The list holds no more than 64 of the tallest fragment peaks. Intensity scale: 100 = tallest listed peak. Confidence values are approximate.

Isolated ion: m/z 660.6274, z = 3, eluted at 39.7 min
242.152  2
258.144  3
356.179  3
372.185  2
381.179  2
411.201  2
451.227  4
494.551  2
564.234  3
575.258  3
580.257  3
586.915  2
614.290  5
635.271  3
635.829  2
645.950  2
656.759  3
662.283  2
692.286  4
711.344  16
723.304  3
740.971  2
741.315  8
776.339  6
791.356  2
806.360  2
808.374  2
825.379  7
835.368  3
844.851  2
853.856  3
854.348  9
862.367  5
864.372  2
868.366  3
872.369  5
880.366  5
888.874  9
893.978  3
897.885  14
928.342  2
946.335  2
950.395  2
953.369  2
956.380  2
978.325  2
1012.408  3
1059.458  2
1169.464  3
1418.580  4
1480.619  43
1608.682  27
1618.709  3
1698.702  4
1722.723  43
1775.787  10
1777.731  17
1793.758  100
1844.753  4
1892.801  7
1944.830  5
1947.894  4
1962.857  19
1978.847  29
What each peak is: -
Leading candidate: none found
Precursor neutral mass: 1978.860 Da

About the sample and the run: Sample from Flavobacterium johnsoniae. Enzyme used for proteolysis: trypsin. Spectra were acquired on timsTOF Pro.